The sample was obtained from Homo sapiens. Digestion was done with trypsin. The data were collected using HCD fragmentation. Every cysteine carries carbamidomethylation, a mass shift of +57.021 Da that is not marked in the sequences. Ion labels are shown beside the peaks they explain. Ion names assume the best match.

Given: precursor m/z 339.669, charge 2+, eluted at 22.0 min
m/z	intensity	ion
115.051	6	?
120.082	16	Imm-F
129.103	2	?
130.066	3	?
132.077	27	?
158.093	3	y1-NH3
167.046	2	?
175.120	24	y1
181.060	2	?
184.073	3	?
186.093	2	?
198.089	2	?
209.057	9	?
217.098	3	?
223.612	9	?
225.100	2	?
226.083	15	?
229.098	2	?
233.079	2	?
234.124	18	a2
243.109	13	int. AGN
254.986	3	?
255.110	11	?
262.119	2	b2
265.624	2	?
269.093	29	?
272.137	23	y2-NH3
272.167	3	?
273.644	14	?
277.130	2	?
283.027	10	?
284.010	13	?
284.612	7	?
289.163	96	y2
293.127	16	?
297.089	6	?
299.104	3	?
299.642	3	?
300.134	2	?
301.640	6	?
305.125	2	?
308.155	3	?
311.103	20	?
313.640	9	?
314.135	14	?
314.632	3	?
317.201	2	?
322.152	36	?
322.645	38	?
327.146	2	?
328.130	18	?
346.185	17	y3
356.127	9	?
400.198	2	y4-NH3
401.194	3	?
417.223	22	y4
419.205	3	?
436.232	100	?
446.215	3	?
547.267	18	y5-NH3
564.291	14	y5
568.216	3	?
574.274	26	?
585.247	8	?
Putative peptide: NFAGNR
Probability: 0.95
Mods: none; Share of listed intensity explained: 34%; Bond coverage: 5 of 5; Protein: ATP-dependent RNA helicase A (DHX9, Q08211); Neutral mass: 677.323 Da